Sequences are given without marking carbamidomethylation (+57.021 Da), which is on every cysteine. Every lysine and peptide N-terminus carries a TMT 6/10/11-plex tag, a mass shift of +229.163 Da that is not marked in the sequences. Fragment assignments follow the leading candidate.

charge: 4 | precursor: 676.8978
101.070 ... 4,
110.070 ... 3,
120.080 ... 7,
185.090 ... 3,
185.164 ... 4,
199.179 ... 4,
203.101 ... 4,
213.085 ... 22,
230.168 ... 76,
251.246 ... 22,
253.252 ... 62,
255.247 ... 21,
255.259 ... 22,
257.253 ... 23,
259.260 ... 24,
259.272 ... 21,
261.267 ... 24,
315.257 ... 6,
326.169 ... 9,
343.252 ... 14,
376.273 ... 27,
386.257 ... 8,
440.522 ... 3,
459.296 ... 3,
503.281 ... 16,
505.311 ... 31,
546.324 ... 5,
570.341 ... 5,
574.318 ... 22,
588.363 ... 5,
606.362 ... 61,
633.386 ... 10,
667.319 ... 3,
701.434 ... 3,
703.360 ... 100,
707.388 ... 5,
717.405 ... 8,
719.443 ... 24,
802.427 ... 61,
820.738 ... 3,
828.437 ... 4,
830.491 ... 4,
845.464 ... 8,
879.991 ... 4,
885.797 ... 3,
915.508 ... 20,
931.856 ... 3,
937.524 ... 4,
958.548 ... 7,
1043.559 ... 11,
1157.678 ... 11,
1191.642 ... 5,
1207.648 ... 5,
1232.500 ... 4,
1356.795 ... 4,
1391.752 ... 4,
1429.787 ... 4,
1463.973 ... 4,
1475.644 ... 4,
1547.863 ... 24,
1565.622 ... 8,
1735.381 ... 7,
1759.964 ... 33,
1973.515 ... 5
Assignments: y1+ +K (376.273); y2+ +E (505.311); y3+ +T (606.362); y4+ +I (719.443); y8+ (1157.678); b1+ +I (343.252); b2+ +C (503.281); b3+ +A (574.318); b4+ +E (703.360); b5+ +V (802.427); b6+ +I (915.508); b7+ +Q (1043.559); b11+ (1759.964); y4-H2O+ (701.434); y8-H2O++ (570.341); a1+ (315.257); a3+ (546.324); PD-CO internal (185.090); PD internal (213.085); PDL internal (326.169); QFK internal (633.386); FKPD internal (717.405); imm(Q) (101.070); imm(F) (120.080); cleaved tag (230.168)
Candidate peptides:
1. ICAEVIQFKPDLIITEK (prob. 0.99)
PTMs: only the fixed ones; Theoretical neutral mass: 2703.5853 Da; Precursor error: -8.6 ppm; Share of listed intensity explained: 61%; Backbone bonds with an ion: 13 of 16; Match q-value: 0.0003; Protein: T-complex protein 1 subunit gamma (MGAL_10B045518, A0A8B6E7D7); Taxon: Mytilus galloprovincialis; Observed mass: 2703.562 Da

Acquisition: Source species: Mytilus galloprovincialis. The proteins were cleaved with trypsin. Acquired on LTQ Orbitrap Elite.